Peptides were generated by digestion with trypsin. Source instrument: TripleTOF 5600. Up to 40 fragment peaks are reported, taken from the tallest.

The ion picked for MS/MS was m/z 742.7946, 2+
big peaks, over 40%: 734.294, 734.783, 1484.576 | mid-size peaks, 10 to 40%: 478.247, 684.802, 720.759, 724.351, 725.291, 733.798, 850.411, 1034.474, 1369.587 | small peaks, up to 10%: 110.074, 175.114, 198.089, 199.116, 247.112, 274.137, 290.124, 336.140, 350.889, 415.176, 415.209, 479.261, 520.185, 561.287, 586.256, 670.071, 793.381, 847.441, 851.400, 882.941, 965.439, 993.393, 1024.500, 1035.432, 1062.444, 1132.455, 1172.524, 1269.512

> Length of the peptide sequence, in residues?
It contains 13 residues.

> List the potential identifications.
QSHS[+79.9663]DGSLDTMAR
Confidence: confident, 99%
Not ruled out: -

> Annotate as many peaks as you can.
478.247 -> y4; 793.381 -> y7; 850.411 -> y8; 965.439 -> y9; 1132.455 -> y10; 1269.512 -> y11; 1034.474 -> y10-H3PO4; 586.256 -> y11-H3PO4 2+; 198.089 -> b2-H2O; 733.798 -> parent-H2O 2+; 734.294 -> parent-NH3 2+

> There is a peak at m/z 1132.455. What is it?
That's y10 at m/z 1132.455, in other words the last 10 residues (SDGSLDTMAR), charge 1+.

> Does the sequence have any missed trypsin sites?
It has none.

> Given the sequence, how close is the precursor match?
The mass error is -1.1 ppm, as the calculated m/z is 742.7954.

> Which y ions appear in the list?
y4, y7, y8, y9, y10 and y11.